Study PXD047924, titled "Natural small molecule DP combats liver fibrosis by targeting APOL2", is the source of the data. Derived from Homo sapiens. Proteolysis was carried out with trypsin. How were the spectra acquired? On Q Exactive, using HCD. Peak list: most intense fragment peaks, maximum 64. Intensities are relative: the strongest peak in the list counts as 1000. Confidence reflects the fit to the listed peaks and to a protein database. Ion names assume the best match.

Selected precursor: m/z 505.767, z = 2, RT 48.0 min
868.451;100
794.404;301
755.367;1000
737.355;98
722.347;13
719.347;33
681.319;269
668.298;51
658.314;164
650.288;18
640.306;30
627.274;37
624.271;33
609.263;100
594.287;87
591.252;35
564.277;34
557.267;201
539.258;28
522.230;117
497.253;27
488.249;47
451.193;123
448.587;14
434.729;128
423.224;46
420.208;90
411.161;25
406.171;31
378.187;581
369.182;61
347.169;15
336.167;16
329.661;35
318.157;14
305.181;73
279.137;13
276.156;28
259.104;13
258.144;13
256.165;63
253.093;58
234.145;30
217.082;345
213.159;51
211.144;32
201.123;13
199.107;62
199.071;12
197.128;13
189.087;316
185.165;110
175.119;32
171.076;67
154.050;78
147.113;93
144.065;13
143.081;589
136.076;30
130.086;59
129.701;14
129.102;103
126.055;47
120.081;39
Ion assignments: y1 147.113 | y2 234.145 | y3 305.181 | y4 420.208 | y5 557.267 | y5^2+ 279.137 | y6 658.314 | y6^2+ 329.661 | y7 755.367 | y7^2+ 378.187 | y8 868.451 | y8^2+ 434.729 | b1 143.081 | b2 256.165 | y1-18 129.102 | y1-17 130.086 | y5-18 539.258 | y6-18 640.306 | y7-18 737.355 | y7-18^2+ 369.182 | precursor-17^2+ 497.253 | int. PT 199.107 | int. LP 211.144 | int. HD 253.093 | int. PTH-18 318.157 | int. PTH 336.167 | int. HDAS 411.161 | int. PTHD 451.193 | int. PTHDA 522.230 | int. PTHDAS 609.263
Candidates, best first: {"[+43.0058]-VLPTHDASK": "90%"}
Mods: carbamylation on the N-terminus | Monoisotopic mass: 1009.5193 Da | Explained intensity: 64% | Cleavages seen: 8 of 8 | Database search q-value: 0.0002 | Protein match: Filamin-A (FLNA, P21333) | Location: 1539-1547 | Organism: Homo sapiens